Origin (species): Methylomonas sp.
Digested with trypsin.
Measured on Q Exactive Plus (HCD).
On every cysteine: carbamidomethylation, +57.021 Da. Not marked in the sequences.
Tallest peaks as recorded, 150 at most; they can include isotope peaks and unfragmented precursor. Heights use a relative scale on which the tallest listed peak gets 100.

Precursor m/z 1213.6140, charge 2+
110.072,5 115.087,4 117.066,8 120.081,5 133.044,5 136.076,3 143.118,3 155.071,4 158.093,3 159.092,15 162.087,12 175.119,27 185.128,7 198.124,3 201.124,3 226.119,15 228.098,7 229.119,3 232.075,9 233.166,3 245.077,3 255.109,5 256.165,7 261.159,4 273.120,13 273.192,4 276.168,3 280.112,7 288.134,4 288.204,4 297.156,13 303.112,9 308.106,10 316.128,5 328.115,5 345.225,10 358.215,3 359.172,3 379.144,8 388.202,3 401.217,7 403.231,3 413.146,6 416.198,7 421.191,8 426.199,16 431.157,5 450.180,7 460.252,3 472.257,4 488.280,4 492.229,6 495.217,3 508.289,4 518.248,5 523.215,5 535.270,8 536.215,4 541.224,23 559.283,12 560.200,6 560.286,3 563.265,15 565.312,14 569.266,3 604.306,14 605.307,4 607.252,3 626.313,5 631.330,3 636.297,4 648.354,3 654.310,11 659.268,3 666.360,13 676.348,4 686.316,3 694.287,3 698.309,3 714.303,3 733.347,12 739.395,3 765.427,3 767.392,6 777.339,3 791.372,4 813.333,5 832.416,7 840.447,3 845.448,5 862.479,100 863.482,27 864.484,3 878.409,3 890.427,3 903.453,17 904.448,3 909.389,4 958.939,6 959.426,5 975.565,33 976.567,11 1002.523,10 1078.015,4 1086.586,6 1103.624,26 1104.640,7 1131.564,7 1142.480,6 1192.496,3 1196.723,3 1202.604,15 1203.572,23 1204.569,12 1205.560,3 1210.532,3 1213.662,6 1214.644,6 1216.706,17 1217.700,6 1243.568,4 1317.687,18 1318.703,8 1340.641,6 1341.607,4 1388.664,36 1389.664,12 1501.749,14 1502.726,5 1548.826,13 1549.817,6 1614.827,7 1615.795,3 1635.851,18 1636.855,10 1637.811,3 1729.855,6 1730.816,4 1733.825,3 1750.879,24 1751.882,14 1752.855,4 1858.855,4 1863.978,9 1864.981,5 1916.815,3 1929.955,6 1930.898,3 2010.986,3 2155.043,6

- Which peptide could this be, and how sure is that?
  1. LAACFIDSCATLQLPVTGYGLR [99%]

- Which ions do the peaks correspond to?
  {"175.119": "y1", "288.204": "y2", "345.225": "y3", "508.289": "y4", "565.312": "y5", "666.360": "y6", "765.427": "y7", "862.479": "y8", "975.565": "y9", "1103.624": "y10", "1216.706": "y11", "1548.826": "y14", "1635.851": "y15", "1750.879": "y16", "1863.978": "y17", "185.128": "b2", "256.165": "b3", "416.198": "b4", "563.265": "b5", "676.348": "b6", "791.372": "b7", "878.409": "b8", "1210.532": "b11", "158.093": "y1-NH3", "648.354": "y6-H2O", "845.448": "y8-NH3", "1086.586": "y10-NH3", "388.202": "a4", "535.270": "a5", "303.112": "int(AAC)", "379.144": "int(ACF)", "421.191": "int(CFI)", "450.180": "int(AACF)", "492.229": "int(ACFI)", "536.215": "int(CFID)", "120.081": "Imm-F", "133.044": "Imm-C(cam)", "136.076": "Imm-Y", "863.482": "y8 13C", "864.484": "y8 13C2", "976.567": "y9 13C", "1217.700": "y11 13C", "1549.817": "y14 13C", "1636.855": "y15 13C", "1751.882": "y16 13C", "1864.981": "y17 13C"}